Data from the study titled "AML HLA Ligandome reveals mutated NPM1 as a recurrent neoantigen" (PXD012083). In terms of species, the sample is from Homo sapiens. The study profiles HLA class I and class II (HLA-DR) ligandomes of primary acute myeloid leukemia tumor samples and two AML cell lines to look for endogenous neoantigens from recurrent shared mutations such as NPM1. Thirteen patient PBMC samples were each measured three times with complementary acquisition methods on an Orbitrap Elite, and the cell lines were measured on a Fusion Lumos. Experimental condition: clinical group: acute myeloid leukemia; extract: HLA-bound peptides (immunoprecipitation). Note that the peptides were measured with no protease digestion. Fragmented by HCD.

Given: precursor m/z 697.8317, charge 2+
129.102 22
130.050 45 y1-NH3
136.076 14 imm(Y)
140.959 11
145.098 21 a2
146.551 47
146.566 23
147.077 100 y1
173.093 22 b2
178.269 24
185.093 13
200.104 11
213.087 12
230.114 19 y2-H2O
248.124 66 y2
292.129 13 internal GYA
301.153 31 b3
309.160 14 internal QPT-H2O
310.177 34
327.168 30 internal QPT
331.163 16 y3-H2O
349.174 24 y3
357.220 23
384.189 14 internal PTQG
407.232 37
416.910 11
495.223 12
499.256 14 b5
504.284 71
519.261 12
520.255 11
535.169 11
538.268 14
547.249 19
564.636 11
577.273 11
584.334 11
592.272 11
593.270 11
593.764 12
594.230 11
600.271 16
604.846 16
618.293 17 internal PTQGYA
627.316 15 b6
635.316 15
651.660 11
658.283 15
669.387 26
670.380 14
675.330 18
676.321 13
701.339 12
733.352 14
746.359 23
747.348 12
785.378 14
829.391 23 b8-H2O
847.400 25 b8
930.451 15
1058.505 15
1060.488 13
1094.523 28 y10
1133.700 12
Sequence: TAQPTQGYAQTTQ
Chance of being right: 0.99
Competing matches: none close
Molecular formula: C58H91N17O23
Theoretical neutral mass: 1393.6474 Da
Explained intensity: 42%
Bonds covered: 8 of 12
Organism: Homo sapiens
Order not fixed by the main ion series: T1-A2, P4-T5, G7-Y8, A9-Q10